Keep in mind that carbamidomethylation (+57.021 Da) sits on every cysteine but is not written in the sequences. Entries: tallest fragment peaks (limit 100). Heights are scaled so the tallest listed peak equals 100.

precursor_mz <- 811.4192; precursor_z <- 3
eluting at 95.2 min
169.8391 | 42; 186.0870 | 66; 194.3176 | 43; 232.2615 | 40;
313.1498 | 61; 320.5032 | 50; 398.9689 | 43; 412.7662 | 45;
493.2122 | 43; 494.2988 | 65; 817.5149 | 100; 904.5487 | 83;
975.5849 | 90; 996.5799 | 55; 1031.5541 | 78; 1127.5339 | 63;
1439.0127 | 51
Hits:
* NADALQDRDASATQASPIITVFK (60%)
Interpreted peaks:
m/z 494.2988: y4
m/z 817.5149: y7 +PII
m/z 904.5487: y8 +S
m/z 975.5849: y9 +A
m/z 186.0870: b2 +NA

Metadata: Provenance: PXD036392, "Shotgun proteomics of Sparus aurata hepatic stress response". Sample origin: Sparus aurata. The digest was prepared with trypsin. Instrument for these spectra: Q Exactive.